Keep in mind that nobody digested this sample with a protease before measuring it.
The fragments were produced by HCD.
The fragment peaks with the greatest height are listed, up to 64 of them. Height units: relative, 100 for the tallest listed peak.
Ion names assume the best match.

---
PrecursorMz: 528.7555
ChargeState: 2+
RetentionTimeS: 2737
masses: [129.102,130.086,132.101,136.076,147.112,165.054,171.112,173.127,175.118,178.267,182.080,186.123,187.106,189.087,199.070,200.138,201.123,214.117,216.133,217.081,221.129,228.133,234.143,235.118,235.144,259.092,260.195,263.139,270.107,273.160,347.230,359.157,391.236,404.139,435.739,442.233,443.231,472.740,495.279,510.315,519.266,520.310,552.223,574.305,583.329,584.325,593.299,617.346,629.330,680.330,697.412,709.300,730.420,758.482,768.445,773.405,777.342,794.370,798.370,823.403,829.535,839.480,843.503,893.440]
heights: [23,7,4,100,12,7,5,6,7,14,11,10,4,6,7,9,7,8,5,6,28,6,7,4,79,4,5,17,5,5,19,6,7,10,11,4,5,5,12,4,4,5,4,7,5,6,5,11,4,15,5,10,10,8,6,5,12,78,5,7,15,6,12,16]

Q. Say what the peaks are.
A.
- 136.076: Imm-Y
- 235.144: a2+
- 794.370: y7+
- 129.102: y1-H2O+
- 263.139: b2+
- 893.440: y8+
- 680.330: y6+
- 777.342: y7-NH3+
- 147.112: y1+
- 186.123: int(VN-CO)
- 404.139: int(NSSD)
- 214.117: int(VN)
- 391.236: y3+
- 130.086: y1-NH3+
- 593.299: y5+
- 260.195: y2+

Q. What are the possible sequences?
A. YVNSSDMLK - 0.99